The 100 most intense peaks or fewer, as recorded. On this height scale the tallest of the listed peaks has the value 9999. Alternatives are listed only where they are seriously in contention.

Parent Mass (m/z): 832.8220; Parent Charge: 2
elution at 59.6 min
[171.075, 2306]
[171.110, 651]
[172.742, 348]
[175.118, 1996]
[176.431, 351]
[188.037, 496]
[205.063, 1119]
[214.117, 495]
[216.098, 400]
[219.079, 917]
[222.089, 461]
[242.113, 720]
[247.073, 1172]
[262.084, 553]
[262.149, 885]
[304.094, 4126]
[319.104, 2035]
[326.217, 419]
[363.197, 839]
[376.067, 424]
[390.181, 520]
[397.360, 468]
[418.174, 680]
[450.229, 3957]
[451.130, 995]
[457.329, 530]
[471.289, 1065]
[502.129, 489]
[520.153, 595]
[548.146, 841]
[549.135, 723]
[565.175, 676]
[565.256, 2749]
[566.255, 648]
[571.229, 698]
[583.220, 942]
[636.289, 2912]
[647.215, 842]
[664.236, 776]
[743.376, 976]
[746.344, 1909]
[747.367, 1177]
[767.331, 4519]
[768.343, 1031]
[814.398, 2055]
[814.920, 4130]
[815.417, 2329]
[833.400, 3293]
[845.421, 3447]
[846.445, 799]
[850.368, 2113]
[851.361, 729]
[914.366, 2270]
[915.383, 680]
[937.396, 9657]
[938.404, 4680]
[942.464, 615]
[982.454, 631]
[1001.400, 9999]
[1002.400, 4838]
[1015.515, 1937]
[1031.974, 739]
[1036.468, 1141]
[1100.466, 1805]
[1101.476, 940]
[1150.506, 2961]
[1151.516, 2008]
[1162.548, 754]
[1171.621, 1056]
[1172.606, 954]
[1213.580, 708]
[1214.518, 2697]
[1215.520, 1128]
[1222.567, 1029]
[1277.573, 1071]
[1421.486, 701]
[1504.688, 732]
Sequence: DMGM[+15.9949]NVSM[+15.9949]MADSTSR, probability 98%
Modifications: oxidation on M4 and oxidation on M8
Elemental formula: C61H105N19O27S4
Calculated monoisotopic mass: 1663.6310 Da
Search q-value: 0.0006
Residues the ladder does not order: D1-M2
Ions assigned:
* 175.118 = y1
* 262.149 = y2
* 363.197 = y3
* 450.229 = y4
* 565.256 = y5
* 636.289 = y6
* 767.331 = y7
* 914.366 = y8
* 1001.400 = y9
* 1100.466 = y10
* 1214.518 = y11
* 247.073 = b2
* 304.094 = b3
* 451.130 = b4
* 565.175 = b5
* 664.236 = b6
* 850.368 = y8-64
* 937.396 = y9-64
* 1036.468 = y10-64
* 1150.506 = y11-64
* 548.146 = b5-17
* 647.215 = b6-17
* 219.079 = a2
* 205.063 = internal-GM[+15.9949]
* 214.117 = internal-NV
* 262.084 = internal-M[+15.9949]N
* 319.104 = internal-GM[+15.9949]N
* 418.174 = internal-GM[+15.9949]NV
* 566.255 = y5+i
* 938.404 = y9-64+i
* 1002.400 = y9+i
* 1101.476 = y10+i
* 1151.516 = y11-64+i
* 1215.520 = y11+i

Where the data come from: The protease here was trypsin. Tandem mass spectra were obtained on Q Exactive by means of HCD fragmentation.